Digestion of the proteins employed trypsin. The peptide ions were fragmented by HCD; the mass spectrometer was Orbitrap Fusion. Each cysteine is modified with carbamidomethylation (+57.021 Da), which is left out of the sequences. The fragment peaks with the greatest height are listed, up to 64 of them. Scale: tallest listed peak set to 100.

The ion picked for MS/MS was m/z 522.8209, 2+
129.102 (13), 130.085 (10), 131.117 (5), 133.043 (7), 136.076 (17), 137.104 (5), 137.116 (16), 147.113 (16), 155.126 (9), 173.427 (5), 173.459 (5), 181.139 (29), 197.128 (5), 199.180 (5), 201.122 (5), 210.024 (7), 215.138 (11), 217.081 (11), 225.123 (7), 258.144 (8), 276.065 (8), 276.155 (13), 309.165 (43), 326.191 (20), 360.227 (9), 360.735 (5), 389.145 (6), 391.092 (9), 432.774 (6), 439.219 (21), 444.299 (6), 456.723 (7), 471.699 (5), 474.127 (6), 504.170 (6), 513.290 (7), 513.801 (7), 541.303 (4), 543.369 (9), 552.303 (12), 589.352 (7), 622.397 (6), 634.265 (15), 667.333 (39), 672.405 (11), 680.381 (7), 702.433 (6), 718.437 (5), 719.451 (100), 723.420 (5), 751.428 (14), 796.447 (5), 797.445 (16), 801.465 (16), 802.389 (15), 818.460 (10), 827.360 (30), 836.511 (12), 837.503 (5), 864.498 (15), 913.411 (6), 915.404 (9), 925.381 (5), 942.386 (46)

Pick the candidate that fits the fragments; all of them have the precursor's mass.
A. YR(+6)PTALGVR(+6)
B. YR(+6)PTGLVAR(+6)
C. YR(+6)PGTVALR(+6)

Final answer: C, YR(+6)PGTVALR(+6).

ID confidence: 99%
Peak identities: 181.139 -> y1; 622.397 -> y6; 719.451 -> y7; 360.227 -> y7^2; 326.191 -> b2; 680.381 -> b6; 751.428 -> b7; 864.498 -> b8; 432.774 -> y8-NH3^2; 309.165 -> b2-NH3; 723.420 -> a7; 836.511 -> a8; 258.144 -> internal-GTV; 136.076 -> Imm-Y